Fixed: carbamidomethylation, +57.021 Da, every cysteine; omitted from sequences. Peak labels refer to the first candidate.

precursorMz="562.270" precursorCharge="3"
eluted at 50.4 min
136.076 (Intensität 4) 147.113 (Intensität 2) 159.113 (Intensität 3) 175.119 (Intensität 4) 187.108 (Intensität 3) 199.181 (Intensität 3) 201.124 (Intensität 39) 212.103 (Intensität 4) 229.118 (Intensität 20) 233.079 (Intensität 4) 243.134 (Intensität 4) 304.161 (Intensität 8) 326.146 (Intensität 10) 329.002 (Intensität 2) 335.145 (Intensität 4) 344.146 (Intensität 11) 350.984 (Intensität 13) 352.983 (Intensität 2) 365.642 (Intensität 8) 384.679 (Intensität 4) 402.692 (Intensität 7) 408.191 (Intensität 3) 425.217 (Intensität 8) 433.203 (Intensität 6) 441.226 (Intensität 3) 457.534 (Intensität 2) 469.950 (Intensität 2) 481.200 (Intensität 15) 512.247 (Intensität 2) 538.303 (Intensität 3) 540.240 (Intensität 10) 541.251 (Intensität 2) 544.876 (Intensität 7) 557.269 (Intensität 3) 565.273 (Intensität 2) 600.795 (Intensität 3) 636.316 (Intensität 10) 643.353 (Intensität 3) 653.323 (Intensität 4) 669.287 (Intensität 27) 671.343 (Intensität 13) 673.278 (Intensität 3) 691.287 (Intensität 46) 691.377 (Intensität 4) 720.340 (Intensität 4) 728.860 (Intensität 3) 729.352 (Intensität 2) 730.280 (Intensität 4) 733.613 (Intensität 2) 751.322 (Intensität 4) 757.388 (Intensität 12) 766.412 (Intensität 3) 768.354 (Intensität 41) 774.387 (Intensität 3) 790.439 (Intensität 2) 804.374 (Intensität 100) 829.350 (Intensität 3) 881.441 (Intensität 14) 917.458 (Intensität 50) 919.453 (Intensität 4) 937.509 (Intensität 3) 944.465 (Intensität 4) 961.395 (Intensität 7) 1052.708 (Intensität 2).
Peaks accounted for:
175.119,y1
201.124,a2
212.103,internal PN
229.118,b2
243.134,internal IE
304.161,y2
326.146,internal PNN
344.146,b3
402.692,y6^2
425.217,internal PNNV
433.203,y3
538.303,internal PNNVI
557.269,y9-NH3^2
669.287,b6
671.343,y11^2
673.278,y5-H2O
691.287,y5
720.340,y12-NH3^2
728.860,y12^2
751.322,b7-NH3
768.354,b7
804.374,y6
881.441,b8
917.458,y7
Best hit: DLDPNNVIIEQ(deam)EER
How sure: high, 90%
Could also be: n/a
Modifications: deamidation on Q11; Monoisotopic mass: 1683.7952 Da; Cleavages seen: 9 of 13; Order not shown by the fragments: D1-L2, P4-N6, E10-Q11

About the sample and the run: Sample from Homo sapiens. The protease here was trypsin. Frag. method: HCD.